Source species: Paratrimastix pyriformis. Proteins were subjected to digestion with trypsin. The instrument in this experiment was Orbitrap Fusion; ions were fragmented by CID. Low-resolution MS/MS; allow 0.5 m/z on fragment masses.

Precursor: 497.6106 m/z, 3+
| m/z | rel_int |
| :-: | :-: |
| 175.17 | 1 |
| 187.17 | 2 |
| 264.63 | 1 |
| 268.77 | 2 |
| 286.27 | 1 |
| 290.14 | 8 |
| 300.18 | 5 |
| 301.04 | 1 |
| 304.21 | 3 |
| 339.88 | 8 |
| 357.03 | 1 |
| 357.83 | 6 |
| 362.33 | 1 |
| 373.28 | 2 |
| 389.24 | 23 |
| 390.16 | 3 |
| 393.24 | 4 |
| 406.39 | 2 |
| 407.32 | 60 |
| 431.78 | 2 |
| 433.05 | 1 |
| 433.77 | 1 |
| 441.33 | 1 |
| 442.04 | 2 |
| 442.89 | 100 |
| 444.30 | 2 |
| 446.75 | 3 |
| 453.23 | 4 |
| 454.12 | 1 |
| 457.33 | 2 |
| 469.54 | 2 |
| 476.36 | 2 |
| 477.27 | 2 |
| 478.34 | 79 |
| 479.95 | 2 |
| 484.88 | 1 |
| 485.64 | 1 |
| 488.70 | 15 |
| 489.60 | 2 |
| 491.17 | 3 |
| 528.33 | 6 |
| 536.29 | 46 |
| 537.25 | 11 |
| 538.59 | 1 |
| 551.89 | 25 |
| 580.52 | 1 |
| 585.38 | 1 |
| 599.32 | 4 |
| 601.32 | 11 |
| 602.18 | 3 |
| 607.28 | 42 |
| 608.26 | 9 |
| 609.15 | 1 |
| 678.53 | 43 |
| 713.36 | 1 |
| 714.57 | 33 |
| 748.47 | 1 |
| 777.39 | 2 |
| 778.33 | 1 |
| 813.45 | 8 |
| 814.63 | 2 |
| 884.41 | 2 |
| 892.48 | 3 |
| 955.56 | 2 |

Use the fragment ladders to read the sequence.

The precursor, m/z 497.6106 with charge state 3+, has neutral mass 1489.810 Da.

y ladder (C-terminus first), start = water + proton (19.018):
y2 290.14: +271.12 = a gap, perhaps D + R
y3 389.24: +99.10 = V
y4 536.29: +147.05 = F
y5 607.28: +70.99 = A
y6 678.53: +71.25 = A
y8 892.48: +213.95 = a gap, perhaps D + V, or L/I + T
Beyond the last y ion, up to the whole peptide (MH+): 598.34 = an unread stretch

With a proton (1.007) as the starting point, the b ladder from the N-terminus reads:
b2 457.33: +456.32 = a gap, perhaps A + R, or L/I + N, or Q + V, after taking off the terminal +229.16
b3 528.33: +71.00 = A
b4 599.32: +70.99 = A
b5 714.57: +115.25 = D
b6 813.45: +98.88 = V
b7 884.41: +70.96 = A
b8 955.56: +71.15 = A

Partial sequence: [gap 456.32]AADVAAFV[gap 271.12].

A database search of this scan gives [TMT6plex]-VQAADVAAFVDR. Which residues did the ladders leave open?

[TMT6plex]-VQ weighs 456.290, for the gap of 456.32.
DR weighs 271.128, for the gap of 271.12.
Its calculated mass is 1489.809 Da, and the precursor gives 1489.810.

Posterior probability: 99%
Peak assignments: y(2) = 290.14, y(5)++ = 304.21, y(6)++ = 339.88, y(3) = 389.24, y(3) isotope = 390.16, b(6)++ = 407.32, b(7)++ = 442.89, y(8)++ = 446.75, b(2) = 457.33, b(8)++ = 478.34, b(3) = 528.33, y(4) = 536.29, y(4) isotope = 537.25, b(9)++ = 551.89, b(4) = 599.32, b(10)++ = 601.32, y(5) = 607.28, y(5) isotope = 608.26, y(6) = 678.53, b(5) = 714.57, b(6) = 813.45, b(6) isotope = 814.63, b(7) = 884.41, y(8) = 892.48, b(8) = 955.56